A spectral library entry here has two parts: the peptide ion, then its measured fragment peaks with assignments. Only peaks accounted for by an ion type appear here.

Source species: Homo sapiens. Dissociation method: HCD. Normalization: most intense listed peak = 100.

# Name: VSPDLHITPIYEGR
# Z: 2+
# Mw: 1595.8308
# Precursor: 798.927
110.073 15 [Imm-H]
136.077 13 [Imm-Y]
175.120 9 [y1]
185.094 7 [internal-SP]
213.088 22 [internal-PD]
223.157 8 [internal-LH-CO]
232.142 19 [y2]
251.152 22 [internal-LH]
326.175 11 [internal-PDL]
463.233 19 [internal-PDLH]
543.295 29 [y9²⁺]
576.315 15 [internal-PDLHI]
599.836 20 [y10²⁺]
621.339 11 [a6]
649.334 25 [b6]
677.368 8 [internal-PDLHIT]
705.877 75 [y12²⁺]
734.389 60 [y6]
749.392 16 [y13²⁺]
749.896 17 [y13²⁺ 13C]
762.418 21 [b7]
789.925 18 [precursor-H2O²⁺]
835.436 100 [y7]
948.522 76 [y8]
1085.583 49 [y9]
$$$$
Reliability: 99%

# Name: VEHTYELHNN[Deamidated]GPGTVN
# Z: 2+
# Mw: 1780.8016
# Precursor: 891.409
239.115 14 [internal-HT]
366.177 52 [b3]
467.227 28 [b4]
487.252 48 [y5]
544.274 56 [y6]
630.283 12 [b5]
659.302 13 [y7]
725.326 13 [b13²⁺]
759.337 37 [b6]
766.842 100 [b14-H2O²⁺]
768.845 13 [y14-NH3²⁺]
773.338 13 [y8]
775.850 38 [b14²⁺]
777.352 25 [y14²⁺]
816.375 13 [b15-H2O²⁺]
816.875 31 [b15-NH3²⁺]
872.408 46 [b7]
882.896 36 [precursor-NH3²⁺]
910.405 29 [y9]
1009.475 24 [b8]
1023.490 12 [y10]
1123.509 29 [b9]
1238.542 40 [b10]
1295.582 11 [b11]
1296.574 13 [b11 13C]
1315.593 11 [y12]
1316.599 13 [y12 13C]
$$$$
Reliability: 99%